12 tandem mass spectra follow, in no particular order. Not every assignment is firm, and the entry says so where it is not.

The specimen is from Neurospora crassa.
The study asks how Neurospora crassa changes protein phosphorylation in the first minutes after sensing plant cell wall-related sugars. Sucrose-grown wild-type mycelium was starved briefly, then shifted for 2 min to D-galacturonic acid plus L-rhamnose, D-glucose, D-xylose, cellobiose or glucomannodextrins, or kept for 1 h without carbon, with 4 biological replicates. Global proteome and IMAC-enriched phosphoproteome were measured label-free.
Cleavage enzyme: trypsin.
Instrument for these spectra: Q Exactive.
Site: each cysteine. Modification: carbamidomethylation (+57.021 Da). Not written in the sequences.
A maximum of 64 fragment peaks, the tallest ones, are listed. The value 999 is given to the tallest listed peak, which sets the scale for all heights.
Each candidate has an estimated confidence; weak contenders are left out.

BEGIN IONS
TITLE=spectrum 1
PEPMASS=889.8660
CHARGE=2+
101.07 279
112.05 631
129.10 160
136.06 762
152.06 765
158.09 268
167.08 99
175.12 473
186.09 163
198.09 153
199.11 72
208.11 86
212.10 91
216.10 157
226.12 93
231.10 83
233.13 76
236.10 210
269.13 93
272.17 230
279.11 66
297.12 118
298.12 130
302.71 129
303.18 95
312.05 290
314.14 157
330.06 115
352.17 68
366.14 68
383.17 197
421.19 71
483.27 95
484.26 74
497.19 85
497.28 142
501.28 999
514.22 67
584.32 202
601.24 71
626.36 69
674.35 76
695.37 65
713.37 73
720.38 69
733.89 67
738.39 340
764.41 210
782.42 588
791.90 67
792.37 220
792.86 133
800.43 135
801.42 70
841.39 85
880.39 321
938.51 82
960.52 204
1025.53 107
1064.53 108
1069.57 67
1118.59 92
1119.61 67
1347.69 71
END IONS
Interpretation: NAQS[Phospho]MSSLPTT[Phospho]PTQR
How sure: likely
Could also be: NAQS[Phospho]MSSLPT[Phospho]TPTQR - unlikely; NAQSMS[Phospho]SLPTT[Phospho]PTQR - unlikely; NAQS[Phospho]MSS[Phospho]LPTTPTQR - unlikely
Too few site-determining ions to place the modification firmly.
Species: Neurospora crassa
Assignments under the best match: 501.28 [y4], 782.42 [y7-H3PO4], 175.12 [y1], 880.39 [y7], 101.07 [immonium Q], 158.09 [a2], 584.32 [y5-H3PO4], 383.17 [b4-H3PO4], 186.09 [b2], 314.14 [b3], 297.12 [b3-NH3], 483.27 [y4-H2O], 303.18 [y2], 601.24 [b6-H3PO4], 1069.57 [y10-H3PO4]

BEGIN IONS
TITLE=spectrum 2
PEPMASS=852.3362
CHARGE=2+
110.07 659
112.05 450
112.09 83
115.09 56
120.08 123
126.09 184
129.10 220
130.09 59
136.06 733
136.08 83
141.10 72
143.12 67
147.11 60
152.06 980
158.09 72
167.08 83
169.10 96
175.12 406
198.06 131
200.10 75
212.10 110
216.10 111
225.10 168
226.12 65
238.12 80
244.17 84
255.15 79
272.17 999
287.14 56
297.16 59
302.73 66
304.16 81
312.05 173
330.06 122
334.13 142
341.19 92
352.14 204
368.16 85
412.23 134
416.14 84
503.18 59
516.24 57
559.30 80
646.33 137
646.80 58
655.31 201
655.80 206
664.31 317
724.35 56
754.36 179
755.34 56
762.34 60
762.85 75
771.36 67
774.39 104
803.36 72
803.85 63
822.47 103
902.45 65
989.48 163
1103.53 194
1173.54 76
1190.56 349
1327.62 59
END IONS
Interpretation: M[Oxidation]MHSNSQQSFAS[Phospho]PR
How sure: possible
Could also be: MM[Oxidation]HSNSQQSFAS[Phospho]PR - possible
Too few site-determining ions to place the modification firmly.
Species: Neurospora crassa
Assignments under the best match: 272.17 [y2], 110.07 [immonium H], 175.12 [y1], 1190.56 [y11-H3PO4], 664.31 [y12-H3PO4^2+], 352.14 [b3-CH4SO], 1103.53 [y10-H3PO4], 225.10 [int. HS], 989.48 [y9-H3PO4], 646.33 [y6-H3PO4], 412.23 [y4-H3PO4], 120.08 [immonium F], 216.10 [int. SQ], 774.39 [y7-H3PO4], 341.19 [y3-H3PO4], 416.14 [b3], 112.09 [immonium R-NH3], 559.30 [y5-H3PO4], 255.15 [y2-NH3], 158.09 [y1-NH3], 803.36 [p-H3PO4^2+], 902.45 [y8-H3PO4], 503.18 [b4], 1327.62 [y12-H3PO4]

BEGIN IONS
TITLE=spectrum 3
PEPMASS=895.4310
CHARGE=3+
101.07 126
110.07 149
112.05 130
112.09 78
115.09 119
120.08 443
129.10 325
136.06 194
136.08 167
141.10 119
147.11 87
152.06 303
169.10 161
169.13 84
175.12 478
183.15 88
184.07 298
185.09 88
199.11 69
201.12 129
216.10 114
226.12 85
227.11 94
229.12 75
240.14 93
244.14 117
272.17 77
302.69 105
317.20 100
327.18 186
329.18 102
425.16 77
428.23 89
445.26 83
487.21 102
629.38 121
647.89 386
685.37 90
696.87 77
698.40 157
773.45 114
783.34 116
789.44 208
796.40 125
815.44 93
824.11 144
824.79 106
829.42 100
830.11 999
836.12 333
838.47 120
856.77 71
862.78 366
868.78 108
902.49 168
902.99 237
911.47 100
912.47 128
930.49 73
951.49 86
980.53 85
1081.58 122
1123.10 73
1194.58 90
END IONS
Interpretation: SRT[Phospho]TTGVPEPADLLRVDS[Phospho]ALQAAR
How sure: likely
Could also be: SRTTT[Phospho]GVPEPADLLRVDS[Phospho]ALQAAR - unlikely; S[Phospho]RTTTGVPEPADLLRVDS[Phospho]ALQAAR - unlikely; SRTT[Phospho]TGVPEPADLLRVDS[Phospho]ALQAAR - unlikely
Too few site-determining ions to place the modification firmly.
Species: Neurospora crassa
Assignments under the best match: 175.12 [y1], 647.89 [y12-H3PO4^2+], 862.78 [p-H3PO4^3+], 902.99 [y17-H3PO4^2+ isotope], 789.44 [y15-H3PO4^2+], 327.18 [b3-H3PO4], 902.49 [y17-H3PO4^2+], 698.40 [y7-H3PO4], 101.07 [immonium Q], 1081.58 [y21-H3PO4^2+], 629.38 [y6], 838.47 [b16-H3PO4^2+], 244.14 [b2], 783.34 [b7], 317.20 [y3], 829.42 [y15-H2O^2+], 911.47 [b9-H3PO4], 227.11 [b2-NH3], 685.37 [b7-H3PO4], 1194.58 [b12-H3PO4], 428.23 [b4-H3PO4], 951.49 [y17^2+], 980.53 [y19-H3PO4^2+], 445.26 [y4], 112.09 [immonium R-NH3], 696.87 [y12^2+], 425.16 [b3]

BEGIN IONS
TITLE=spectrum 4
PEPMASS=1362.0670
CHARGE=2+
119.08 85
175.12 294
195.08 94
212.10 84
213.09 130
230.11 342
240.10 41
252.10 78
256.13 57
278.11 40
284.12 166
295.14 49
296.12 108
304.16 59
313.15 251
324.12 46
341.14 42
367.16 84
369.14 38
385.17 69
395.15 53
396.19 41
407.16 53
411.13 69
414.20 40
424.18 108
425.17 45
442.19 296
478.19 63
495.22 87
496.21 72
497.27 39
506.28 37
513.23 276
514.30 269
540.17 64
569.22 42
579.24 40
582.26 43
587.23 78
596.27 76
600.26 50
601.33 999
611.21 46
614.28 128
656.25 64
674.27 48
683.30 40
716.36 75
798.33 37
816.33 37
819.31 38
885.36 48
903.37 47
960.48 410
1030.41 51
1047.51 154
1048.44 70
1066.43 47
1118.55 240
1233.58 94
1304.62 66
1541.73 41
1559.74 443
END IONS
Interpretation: TQT[Phospho]EATSDSYPGTADASPFDSPLER
How sure: confident
Modifications: phosphorylation on T3
Calculated mass: 2722.1283 Da
Matched intensity: 69%
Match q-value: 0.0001
Species: Neurospora crassa
Assignments: 601.33 [y5], 1559.74 [y15], 960.48 [y8], 230.11 [b2], 442.19 [b4-H3PO4], 175.12 [y1], 513.23 [b5-H3PO4], 514.30 [y4], 313.15 [b3-H3PO4], 1118.55 [y10], 1047.51 [y9], 213.09 [b2-NH3], 614.28 [b6-H3PO4], 1233.58 [y11], 212.10 [b2-H2O], 716.36 [y6], 411.13 [b3], 1304.62 [y12], 540.17 [b4], 304.16 [y2], 256.13 [int. PGT], 903.37 [b9-H3PO4], 1066.43 [b10-H3PO4], 611.21 [b5], 1541.73 [y15-H2O], 497.27 [y4-NH3], 816.33 [b8-H3PO4]

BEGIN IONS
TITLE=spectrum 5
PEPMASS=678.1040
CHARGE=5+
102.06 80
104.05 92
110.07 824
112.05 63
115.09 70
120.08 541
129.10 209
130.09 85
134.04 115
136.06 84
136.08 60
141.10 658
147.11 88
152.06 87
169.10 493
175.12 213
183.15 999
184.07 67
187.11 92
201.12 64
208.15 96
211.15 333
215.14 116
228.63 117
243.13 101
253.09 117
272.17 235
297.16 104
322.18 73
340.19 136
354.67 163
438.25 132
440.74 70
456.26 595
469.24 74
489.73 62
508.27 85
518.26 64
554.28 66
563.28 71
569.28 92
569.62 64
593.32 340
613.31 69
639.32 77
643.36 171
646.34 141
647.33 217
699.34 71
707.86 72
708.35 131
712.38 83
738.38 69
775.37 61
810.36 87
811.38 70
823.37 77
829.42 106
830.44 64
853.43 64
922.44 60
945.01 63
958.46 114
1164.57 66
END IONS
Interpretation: PAPIEEGSNT[Phospho]PGRQS[Phospho]PGHHIELVDDHPSPR
How sure: possible
Could also be: PAPIEEGS[Phospho]NTPGRQS[Phospho]PGHHIELVDDHPSPR - unlikely; PAPIEEGS[Phospho]NT[Phospho]PGRQSPGHHIELVDDHPSPR - unlikely
Too few site-determining ions to place the modification firmly.
Species: Neurospora crassa
Assignments under the best match: 183.15 [int. PI-CO], 110.07 [immonium H], 141.10 [a2], 456.26 [y4], 169.10 [b2], 593.32 [y5], 211.15 [int. PI], 272.17 [y2], 175.12 [y1], 354.67 [y6^2+], 340.19 [int. PIE], 438.25 [y4-H2O], 708.35 [y6], 253.09 [int. DH], 228.63 [y4^2+], 215.14 [int. IE-CO], 297.16 [y5^2+], 243.13 [int. IE], 102.06 [immonium E], 823.37 [y7], 707.86 [y12^2+], 699.34 [y12-NH3^2+], 1164.57 [y10], 518.26 [y9^2+], 853.43 [y15^2+], 922.44 [y8]

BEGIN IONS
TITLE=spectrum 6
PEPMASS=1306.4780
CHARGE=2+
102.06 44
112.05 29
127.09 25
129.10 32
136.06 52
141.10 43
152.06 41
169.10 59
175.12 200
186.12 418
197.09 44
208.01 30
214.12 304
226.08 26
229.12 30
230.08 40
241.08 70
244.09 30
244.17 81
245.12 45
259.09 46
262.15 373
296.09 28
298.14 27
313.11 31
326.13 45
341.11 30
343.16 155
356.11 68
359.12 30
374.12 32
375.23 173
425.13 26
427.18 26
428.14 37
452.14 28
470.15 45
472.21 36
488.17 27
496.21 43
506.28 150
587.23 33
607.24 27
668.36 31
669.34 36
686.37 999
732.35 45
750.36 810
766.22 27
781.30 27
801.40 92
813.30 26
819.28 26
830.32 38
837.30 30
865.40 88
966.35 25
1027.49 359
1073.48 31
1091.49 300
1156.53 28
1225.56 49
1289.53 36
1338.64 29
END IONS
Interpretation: NVEEDNES[Phospho]DLS[Phospho]EPEDPM[Oxidation]MLSR
How sure: confident
Modifications: phosphorylation on S8, phosphorylation on S11 and oxidation on M17
Calculated mass: 2610.9380 Da
Matched intensity: 84%
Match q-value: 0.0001
Species: Neurospora crassa
Assignments: 686.37 [y6-CH4SO], 750.36 [y6], 186.12 [a2], 262.15 [y2], 1027.49 [y9-CH4SO], 214.12 [b2], 1091.49 [y9], 175.12 [y1], 375.23 [y3], 343.16 [b3], 506.28 [y4], 801.40 [y7-CH4SO], 865.40 [y7], 241.08 [int. EE-H2O], 356.11 [int. EED-H2O], 259.09 [int. EE], 326.13 [b3-NH3], 732.35 [y6-H2O], 245.12 [y2-NH3], 102.06 [immonium E], 197.09 [b2-NH3], 230.08 [int. DN], 830.32 [b7], 472.21 [b4], 587.23 [b5], 374.12 [int. EED], 1073.48 [y9-H2O], 341.11 [int. EDN-H2O], 244.09 [int. NE], 229.12 [int. VE], 359.12 [int. EDN], 1156.53 [y10-CH4SO], 488.17 [int. EEDN], 226.08 [int. NE-H2O], 813.30 [b7-NH3]

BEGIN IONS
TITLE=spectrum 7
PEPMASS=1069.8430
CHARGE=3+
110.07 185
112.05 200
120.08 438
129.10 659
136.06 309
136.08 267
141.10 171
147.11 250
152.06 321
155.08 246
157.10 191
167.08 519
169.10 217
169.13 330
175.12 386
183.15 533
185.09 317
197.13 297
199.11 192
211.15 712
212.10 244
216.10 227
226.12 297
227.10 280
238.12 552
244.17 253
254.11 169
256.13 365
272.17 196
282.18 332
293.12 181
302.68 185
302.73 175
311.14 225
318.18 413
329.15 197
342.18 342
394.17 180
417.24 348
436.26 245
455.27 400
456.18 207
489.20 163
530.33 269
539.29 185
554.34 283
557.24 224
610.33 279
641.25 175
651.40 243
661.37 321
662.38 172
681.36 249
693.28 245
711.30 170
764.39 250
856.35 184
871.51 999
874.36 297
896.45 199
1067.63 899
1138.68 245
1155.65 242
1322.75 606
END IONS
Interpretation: ESTSS[Phospho]PSAYPGSSPLAATNPSAPVPIMLVGNK
How sure: possible
Could also be: ESTS[Phospho]SPSAYPGSSPLAATNPSAPVPIMLVGNK - unlikely; ESTSSPS[Phospho]AYPGSSPLAATNPSAPVPIMLVGNK - unlikely; ES[Phospho]TSSPSAYPGSSPLAATNPSAPVPIMLVGNK - unlikely
Too few site-determining ions to place the modification firmly.
Assignments under the best match: 871.51 [y8], 1067.63 [y10], 129.10 [y1-H2O], 1322.75 [y13], 238.12 [int. PSA-H2O], 318.18 [y3], 455.27 [int. PIML], 256.13 [int. PSA], 417.24 [y4], 342.18 [int. PIM], 282.18 [int. PLA], 661.37 [y6], 554.34 [int. PIMLV], 530.33 [y5], 136.08 [immonium Y], 147.11 [y1], 436.26 [y8^2+], 651.40 [int. PVPIML], 329.15 [int. PGSS], 539.29 [int. PGSSPL]

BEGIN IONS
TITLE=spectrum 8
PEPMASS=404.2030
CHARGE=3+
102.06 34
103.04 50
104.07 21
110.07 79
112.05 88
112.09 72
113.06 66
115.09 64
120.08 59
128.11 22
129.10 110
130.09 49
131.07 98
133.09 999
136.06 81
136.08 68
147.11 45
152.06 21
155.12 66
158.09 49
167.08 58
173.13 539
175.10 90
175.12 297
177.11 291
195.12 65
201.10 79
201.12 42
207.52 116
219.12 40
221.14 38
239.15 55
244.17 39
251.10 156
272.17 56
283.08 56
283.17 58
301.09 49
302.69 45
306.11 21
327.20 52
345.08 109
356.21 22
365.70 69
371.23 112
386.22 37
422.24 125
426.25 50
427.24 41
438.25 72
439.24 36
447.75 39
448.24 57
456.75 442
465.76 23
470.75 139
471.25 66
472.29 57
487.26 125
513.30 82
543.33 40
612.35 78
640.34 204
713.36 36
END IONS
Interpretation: SLS[Phospho]LSRPSQR
How sure: confident
Modifications: phosphorylation on S3
Calculated mass: 1209.5867 Da
Matched intensity: 29%
Species: Neurospora crassa
Assignments: 173.13 [a2], 456.75 [y8-H3PO4^2+], 175.12 [y1], 422.24 [y7^2+], 487.26 [y4], 513.30 [y9-H3PO4^2+], 112.09 [immonium R-NH3], 365.70 [y6^2+], 158.09 [y1-NH3], 201.12 [b2], 713.36 [y6-NH3]

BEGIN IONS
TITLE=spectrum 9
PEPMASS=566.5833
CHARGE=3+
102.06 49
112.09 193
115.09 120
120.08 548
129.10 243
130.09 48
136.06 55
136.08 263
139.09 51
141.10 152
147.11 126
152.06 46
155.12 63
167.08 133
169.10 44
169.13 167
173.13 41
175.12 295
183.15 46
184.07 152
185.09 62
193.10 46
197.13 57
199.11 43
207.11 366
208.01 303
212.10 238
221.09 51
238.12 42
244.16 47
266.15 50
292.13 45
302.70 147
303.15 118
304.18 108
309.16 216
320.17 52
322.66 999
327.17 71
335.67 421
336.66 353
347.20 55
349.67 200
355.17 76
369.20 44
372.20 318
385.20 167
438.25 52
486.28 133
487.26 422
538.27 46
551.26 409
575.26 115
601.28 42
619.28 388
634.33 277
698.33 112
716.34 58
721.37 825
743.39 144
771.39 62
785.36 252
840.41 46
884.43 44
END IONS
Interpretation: YRETS[Phospho]PVSFGM[Oxidation]TAR
How sure: likely
Could also be: YRET[Phospho]SPVSFGM[Oxidation]TAR - unlikely
Too few site-determining ions to place the modification firmly.
Species: Neurospora crassa
Assignments under the best match: 721.37 [y7-CH4SO], 120.08 [immonium F], 487.26 [y5-CH4SO], 551.26 [y5], 619.28 [b5-H3PO4], 175.12 [y1], 634.33 [y6-CH4SO], 136.08 [immonium Y], 785.36 [y7], 349.67 [y6^2+], 112.09 [immonium R-NH3], 303.15 [b2-NH3], 698.33 [y6], 716.34 [b6-H3PO4], 347.20 [y3], 320.17 [b2], 102.06 [immonium E], 292.13 [int. SFG], 884.43 [y8]

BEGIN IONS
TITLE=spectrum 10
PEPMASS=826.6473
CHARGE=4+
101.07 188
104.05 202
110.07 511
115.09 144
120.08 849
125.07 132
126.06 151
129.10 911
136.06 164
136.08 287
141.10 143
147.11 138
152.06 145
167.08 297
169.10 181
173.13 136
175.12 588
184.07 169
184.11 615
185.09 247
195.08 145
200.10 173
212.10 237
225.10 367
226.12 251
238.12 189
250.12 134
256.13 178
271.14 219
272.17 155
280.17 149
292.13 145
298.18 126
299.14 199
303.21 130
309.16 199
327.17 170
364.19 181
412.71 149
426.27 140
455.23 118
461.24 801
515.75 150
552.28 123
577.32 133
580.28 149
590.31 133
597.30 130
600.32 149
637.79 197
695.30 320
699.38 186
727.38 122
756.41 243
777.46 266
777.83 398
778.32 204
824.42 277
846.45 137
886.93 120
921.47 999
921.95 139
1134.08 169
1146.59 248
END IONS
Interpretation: NPPSAAQAAMPSLKPYHTQS[Phospho]PQPPHMNVAR
How sure: likely
Could also be: NPPSAAQAAMPS[Phospho]LKPYHTQSPQPPHMNVAR - unlikely; NPPSAAQAAMPSLKPYHT[Phospho]QSPQPPHMNVAR - unlikely
Too few site-determining ions to place the modification firmly.
Species: Neurospora crassa
Assignments under the best match: 921.47 [y8], 461.24 [y8^2+], 184.11 [a2], 175.12 [y1], 110.07 [immonium H], 136.08 [immonium Y], 824.42 [y7], 1146.59 [y10], 212.10 [b2], 271.14 [int. AAQ], 104.05 [immonium M], 309.16 [b3], 238.12 [int. PSA-H2O], 101.07 [immonium Q], 364.19 [y6^2+], 256.13 [int. PSA], 327.17 [int. PSAA], 1134.08 [y20-H3PO4^2+], 280.17 [int. PSL-H2O], 412.71 [y7^2+], 195.08 [b2-NH3], 292.13 [b3-NH3], 426.27 [int. PSLK], 590.31 [y5], 298.18 [int. PSL], 552.28 [int. PPSAAQ], 455.23 [int. PSAAQ]

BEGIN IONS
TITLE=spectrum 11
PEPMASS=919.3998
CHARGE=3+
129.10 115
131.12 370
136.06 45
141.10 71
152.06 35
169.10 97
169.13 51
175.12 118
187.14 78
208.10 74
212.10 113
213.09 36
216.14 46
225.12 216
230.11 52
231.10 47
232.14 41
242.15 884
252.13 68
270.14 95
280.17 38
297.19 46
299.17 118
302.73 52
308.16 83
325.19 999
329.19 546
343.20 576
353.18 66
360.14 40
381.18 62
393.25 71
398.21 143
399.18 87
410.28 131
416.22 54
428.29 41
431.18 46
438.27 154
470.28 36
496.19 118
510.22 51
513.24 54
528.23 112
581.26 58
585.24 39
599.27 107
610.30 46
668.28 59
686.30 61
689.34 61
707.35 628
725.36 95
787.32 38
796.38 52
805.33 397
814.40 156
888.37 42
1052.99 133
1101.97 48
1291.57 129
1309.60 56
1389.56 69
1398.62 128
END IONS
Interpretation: LQTIPATEEASKPSGMET[Phospho]PPDS[Phospho]PGR
How sure: probable
Modifications: phosphorylation on T18 and phosphorylation on S22
Calculated mass: 2755.1813 Da
Matched intensity: 70%
Species: Neurospora crassa
Assignments: 325.19 [b3-H2O], 242.15 [b2], 707.35 [y7-H3PO4], 343.20 [b3], 329.19 [y3], 805.33 [y7], 225.12 [b2-NH3], 438.27 [b4-H2O], 398.21 [y4-H3PO4], 175.12 [y1], 496.19 [y4], 212.10 [int. QT-H2O], 528.23 [int. PATEE], 599.27 [int. PATEEA], 169.10 [int. PA], 270.14 [int. PAT], 399.18 [int. PATE], 141.10 [int. PA-CO], 1389.56 [y13-H3PO4], 252.13 [int. PAT-H2O], 513.24 [y5-H3PO4], 230.11 [int. QT], 1101.97 [y21-H3PO4^2+], 231.10 [int. TE], 610.30 [y6-H3PO4], 216.14 [int. SK], 431.18 [int. ATEE], 888.37 [y8-H3PO4], 232.14 [y2], 360.14 [int. TEE], 787.32 [y7-H2O], 213.09 [int. PD]

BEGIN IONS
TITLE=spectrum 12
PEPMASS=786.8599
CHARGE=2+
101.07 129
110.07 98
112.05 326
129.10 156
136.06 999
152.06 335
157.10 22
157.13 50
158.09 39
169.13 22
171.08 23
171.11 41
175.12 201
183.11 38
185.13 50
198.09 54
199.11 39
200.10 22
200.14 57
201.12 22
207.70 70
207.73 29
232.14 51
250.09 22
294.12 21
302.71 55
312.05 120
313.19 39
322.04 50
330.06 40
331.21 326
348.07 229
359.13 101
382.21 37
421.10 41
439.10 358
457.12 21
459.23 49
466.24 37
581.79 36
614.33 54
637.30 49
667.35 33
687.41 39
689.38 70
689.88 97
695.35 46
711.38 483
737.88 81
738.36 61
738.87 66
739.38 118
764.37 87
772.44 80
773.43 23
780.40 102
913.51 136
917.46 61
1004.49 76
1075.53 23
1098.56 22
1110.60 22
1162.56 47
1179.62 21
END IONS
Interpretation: LAQSASHS[Phospho]PPADVGR
How sure: confident
Modifications: phosphorylation on S8
Calculated mass: 1571.7093 Da
Matched intensity: 35%
Species: Neurospora crassa
Assignments: 711.38 [y7], 331.21 [y3], 175.12 [y1], 101.07 [immonium Q], 780.40 [y8-H3PO4], 110.07 [immonium H], 764.37 [b8-H3PO4], 737.88 [p-H3PO4^2+], 1004.49 [y10-H3PO4], 917.46 [y9-H3PO4], 614.33 [y6], 232.14 [y2], 185.13 [b2], 157.13 [a2], 459.23 [y9-H3PO4^2+], 1162.56 [y12-H3PO4], 695.35 [b7], 158.09 [y1-NH3], 313.19 [b3], 382.21 [b4-H2O], 581.79 [y12-H3PO4^2+], 667.35 [a7], 1075.53 [y11-H3PO4]